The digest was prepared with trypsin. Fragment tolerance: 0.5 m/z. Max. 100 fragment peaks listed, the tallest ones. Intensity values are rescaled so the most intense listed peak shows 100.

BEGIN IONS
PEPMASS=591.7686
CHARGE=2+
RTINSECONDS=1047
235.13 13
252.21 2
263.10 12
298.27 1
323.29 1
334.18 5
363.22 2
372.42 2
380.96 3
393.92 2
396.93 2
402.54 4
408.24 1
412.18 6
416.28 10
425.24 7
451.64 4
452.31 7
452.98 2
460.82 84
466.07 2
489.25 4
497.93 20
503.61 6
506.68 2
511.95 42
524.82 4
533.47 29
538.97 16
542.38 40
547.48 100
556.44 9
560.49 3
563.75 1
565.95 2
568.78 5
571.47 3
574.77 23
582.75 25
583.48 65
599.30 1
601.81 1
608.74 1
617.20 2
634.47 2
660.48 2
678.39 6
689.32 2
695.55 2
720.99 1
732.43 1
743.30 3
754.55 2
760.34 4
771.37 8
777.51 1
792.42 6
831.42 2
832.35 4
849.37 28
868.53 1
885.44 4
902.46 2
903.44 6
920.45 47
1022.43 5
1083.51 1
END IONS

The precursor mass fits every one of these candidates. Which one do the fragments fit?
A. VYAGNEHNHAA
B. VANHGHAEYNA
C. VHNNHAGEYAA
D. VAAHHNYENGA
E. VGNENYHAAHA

A, that is, VYAGNEHNHAA. The counts of b and y ions that match are 19 for A, 6 for B, 9 for C, 6 for D and 6 for E.

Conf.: 0.99
Fragment matches: 235.13 is a2, 263.10 is b2, 334.18 is b3, 412.18 is y4, 416.28 is y8-18^2, 425.24 is y8^2, 460.82 is y9^2, 511.95 is b9^2, 533.47 is y10-18^2, 542.38 is y10^2, 547.48 is b10^2, 582.75 is p-18^2, 678.39 is y6, 771.37 is b7, 792.42 is y7, 831.42 is y8-18, 832.35 is y8-17, 849.37 is y8, 885.44 is b8, 903.44 is y9-17, 920.45 is y9, 1022.43 is b9